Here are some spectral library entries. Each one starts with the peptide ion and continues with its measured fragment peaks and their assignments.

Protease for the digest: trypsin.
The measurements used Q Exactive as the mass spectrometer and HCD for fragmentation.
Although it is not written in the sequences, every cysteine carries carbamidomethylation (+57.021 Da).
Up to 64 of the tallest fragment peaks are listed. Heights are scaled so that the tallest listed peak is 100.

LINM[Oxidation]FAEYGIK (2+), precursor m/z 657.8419
115.087(3.3)
120.081(6.4) = imm(F)
129.102(10.4) = y1-H2O
130.086(13.1) = y1-NH3
132.102(8.0)
135.080(5.0)
136.075(3.7) = imm(Y)
147.113(20.5) = y1
155.118(5.2)
157.134(3.4)
163.112(9.4)
167.020(3.6)
170.093(8.9)
178.053(11.8)
181.061(14.6)
185.165(3.2)
198.088(4.9)
199.181(100.0) = a2
201.124(3.3)
203.121(5.2)
210.025(9.2)
212.041(8.2)
217.136(4.7)
219.133(8.8)
227.175(20.7) = b2
228.135(5.0) = int(IN)
231.115(3.5)
245.059(4.6)
246.091(3.5)
260.197(3.9) = y2
262.086(27.2) = int(NM[Oxidation])
267.115(3.3)
317.218(17.7) = y3
341.218(14.6) = b3
345.159(9.1)
409.153(6.5) = int(NM[Oxidation]F)
421.169(3.8) = int(AEYG)
455.738(3.5)
474.724(3.7)
480.282(33.2) = y4
488.255(4.6) = b4
495.732(14.4)
504.244(7.4)
512.758(6.1) = y9-CH4SO++
527.732(5.9)
544.758(3.7) = y9++
545.244(3.5)
560.789(5.5)
591.319(3.9) = y5-H2O
609.235(3.5)
609.328(16.9) = y5
625.846(3.5) = parent-CH4SO++
680.361(44.1) = y6
827.431(57.7) = y7
910.464(14.4) = y8-CH4SO
974.470(12.0) = y8
984.432(3.4)
1007.491(10.4)
1024.511(56.4) = y9-CH4SO
1071.482(6.6) = y9-NH3
1088.508(40.0) = y9
1099.472(3.9)
1137.589(3.2) = y10-CH4SO
1212.560(3.8)
Probability: 0.99

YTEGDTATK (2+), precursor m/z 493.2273
101.071(5.0)
110.072(44.9)
119.049(6.1)
120.081(4.8)
129.103(9.9) = y1-H2O
130.050(8.3)
130.086(3.6) = y1-NH3
136.076(100.0) = imm(Y)
141.103(6.9)
147.076(13.1)
147.113(8.0) = y1
155.093(4.7)
156.077(2.7)
169.098(2.9)
192.102(39.7)
202.087(4.8)
203.103(3.4) = int(TE-CO)
210.025(12.5)
213.088(2.7) = int(TE-H2O)
219.113(2.5)
221.103(3.4)
230.081(4.6)
230.151(3.5) = y2-H2O
231.097(2.5) = int(TE)
235.119(5.8)
237.123(37.8) = a2
247.108(8.6) = b2-H2O
248.161(15.4) = y2
249.096(7.7)
265.118(10.2) = b2
266.125(11.3)
284.134(8.9)
288.146(3.0)
319.197(7.7) = y3
321.159(4.7)
321.660(5.2)
369.684(2.5)
385.175(3.7)
386.176(4.0)
394.184(3.4)
395.178(3.1)
400.179(3.0)
403.145(2.8) = int(TEGD)
408.188(4.1)
408.692(11.7)
420.246(14.7) = y4
457.218(8.1)
474.182(2.8)
476.250(4.7)
532.246(4.1)
535.273(3.6) = y5
549.257(3.0)
550.257(3.9)
557.218(5.5)
574.281(2.5) = y6-H2O
575.232(3.2)
592.294(27.0) = y6
661.293(3.6)
703.327(12.3) = y7-H2O
721.338(42.8) = y7
804.376(4.8) = y8-H2O
816.370(5.4)
822.384(35.0) = y8
832.364(3.4)
Probability: 0.99

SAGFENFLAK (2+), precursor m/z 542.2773
102.055(4.2) = imm(E)
104.053(4.7)
106.066(4.9)
107.049(2.8)
111.922(2.9)
120.081(45.2) = imm(F)
126.056(4.5)
129.103(12.2) = y1-H2O
130.086(6.8) = y1-NH3
131.082(100.0) = a2
134.045(3.6)
135.081(5.8)
136.075(3.2)
141.068(3.1) = b2-H2O
143.119(5.6)
147.113(9.0) = y1
157.134(31.9) = int(LA-CO)
159.077(38.3) = b2
163.112(15.8)
171.113(11.6)
177.102(25.1) = int(GF-CO)
178.053(9.0)
183.149(4.8)
185.128(28.9) = int(LA)
193.097(3.0)
195.843(2.8)
199.182(4.1)
205.097(7.9) = int(GF)
210.026(10.2)
216.098(19.8) = b3
218.150(14.9) = y2
242.151(7.8)
244.093(4.7) = int(EN)
249.124(3.6) = int(FE-CO)
266.537(2.9)
277.118(3.4) = int(FE)
284.198(9.3)
331.233(12.8) = y3
332.146(7.5)
333.088(3.3)
335.172(3.8)
339.204(2.9)
353.549(5.4)
375.203(6.0) = int(NFL)
391.161(11.5) = int(FEN)
393.211(4.1)
411.185(6.5)
426.273(5.6)
429.197(24.6)
478.300(6.0) = y4
508.242(19.1)
518.313(5.1)
526.249(27.6)
550.238(4.9)
557.308(5.8)
592.340(14.8) = y5
595.248(7.9)
632.393(5.1)
663.317(6.5)
703.378(6.6) = y6-H2O
708.332(3.2)
721.388(33.6) = y6
868.449(12.2) = y7
925.480(49.7) = y8
Probability: 0.99

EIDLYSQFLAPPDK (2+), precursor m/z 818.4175
107.050(4.3)
120.081(2.3) = imm(F)
135.080(3.9)
136.076(6.6) = imm(Y)
147.113(3.9) = y1
163.112(21.8)
178.054(10.2)
197.129(8.3)
201.125(3.5)
210.025(8.2)
215.139(21.7) = a2
216.097(2.9) = int(SQ)
225.123(11.9) = b2-H2O
231.369(2.0)
237.934(2.2)
243.134(2.6) = b2
260.041(4.3)
262.138(2.4) = y2
310.140(4.8) = int(PPD)
328.151(15.2)
340.150(21.4) = b3-H2O
358.161(13.9) = b3
359.196(11.0) = y3
425.236(6.5)
438.235(7.0) = y4-H2O
453.237(5.3) = b4-H2O
456.246(100.0) = y4
460.254(2.3) = int(QFLA)
468.257(3.6)
471.247(3.5) = b4
509.274(2.5) = y5-H2O
527.281(13.5) = y5
639.309(2.8)
640.359(4.2) = y6
785.388(3.1)
787.434(6.1) = y7
1002.529(12.1) = y9
1003.500(2.8)
1147.550(2.3)
1165.584(8.7) = y10
1278.684(3.0) = y11
1393.671(4.5)
Probability: 0.99